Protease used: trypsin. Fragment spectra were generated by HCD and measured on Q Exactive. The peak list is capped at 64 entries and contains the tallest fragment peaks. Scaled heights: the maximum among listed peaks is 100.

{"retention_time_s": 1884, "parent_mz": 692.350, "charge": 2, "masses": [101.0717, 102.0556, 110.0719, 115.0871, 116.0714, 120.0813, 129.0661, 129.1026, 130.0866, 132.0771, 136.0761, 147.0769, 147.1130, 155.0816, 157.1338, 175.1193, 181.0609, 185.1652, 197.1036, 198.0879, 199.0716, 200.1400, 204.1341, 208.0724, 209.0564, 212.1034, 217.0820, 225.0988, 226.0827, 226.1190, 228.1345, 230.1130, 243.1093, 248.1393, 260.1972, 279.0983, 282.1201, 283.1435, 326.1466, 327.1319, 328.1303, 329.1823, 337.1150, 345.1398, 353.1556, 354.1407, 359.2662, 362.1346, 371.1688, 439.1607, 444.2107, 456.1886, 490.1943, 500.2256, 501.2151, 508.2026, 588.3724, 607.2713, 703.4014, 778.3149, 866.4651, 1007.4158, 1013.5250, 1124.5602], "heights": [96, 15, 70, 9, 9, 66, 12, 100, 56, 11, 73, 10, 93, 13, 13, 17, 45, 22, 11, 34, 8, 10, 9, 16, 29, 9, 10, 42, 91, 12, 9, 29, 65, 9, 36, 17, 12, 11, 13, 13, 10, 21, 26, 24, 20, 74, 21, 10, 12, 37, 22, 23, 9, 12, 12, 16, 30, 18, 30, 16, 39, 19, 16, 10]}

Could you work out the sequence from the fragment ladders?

The 2+ precursor ion, m/z 692.350, has neutral mass 1382.685 Da.

y ions, from the C-terminus, starting at water plus a proton (19.018):
y1 147.1130: +128.0952 = K
y2 260.1972: +113.0842 = L/I
y3 359.2662: +99.0690 = V
y5 588.3724: +229.1062 = maybe Q + T; order not shown
y6 703.4014: +115.0290 = D
y7 866.4651: +163.0637 = Y
y8 1013.5250: +147.0599 = F
The gap from the last y ion to the whole peptide (MH+) is 370.17, which corresponds to residues not identified by this step

From a start of one proton (1.007), the b ions read from the N-terminal end:
b2 243.1093: +242.1020 = maybe N + Q; order not shown
b3 371.1688: +128.0595 = Q

Reading, N- to C-terminus: <242.1020>QFYD<229.1062>VLK (unresolved stretches are given as masses). Any L could be I.

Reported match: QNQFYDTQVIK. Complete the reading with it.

Gap 242.1020 -> QN (242.102)
Gap 229.1062 -> TQ (229.106)
Calculated mass 1382.683 Da; observed 1382.685 Da.

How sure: firm, 99%
Peak assignments: 129.1026 = y1-H2O | 101.0717 = a1 | 147.1130 = y1 | 226.0827 = b2-NH3 | 354.1407 = b3-NH3 | 136.0761 = immonium Y | 120.0813 = immonium F | 243.1093 = b2 | 130.0866 = y1-NH3 | 225.0988 = b2-H2O | 866.4651 = y7 | 260.1972 = y2 | 588.3724 = y5 | 703.4014 = y6 | 230.1130 = int TQ | 345.1398 = int DTQ | 444.2107 = int DTQV | 359.2662 = y3 | 329.1823 = int TQV | 353.1556 = b3-H2O | 1007.4158 = b8-H2O | 279.0983 = int YD | 778.3149 = b6-H2O | 508.2026 = int YDTQ | 1013.5250 = y8 | 327.1319 = int DTQ-H2O | 500.2256 = b4-H2O | 371.1688 = b3 | 501.2151 = b4-NH3 | 1124.5602 = y9-NH3 | 217.0820 = int DT | 200.1400 = int QV-CO | 228.1345 = int QV | 212.1034 = int TQ-H2O | 199.0716 = int DT-H2O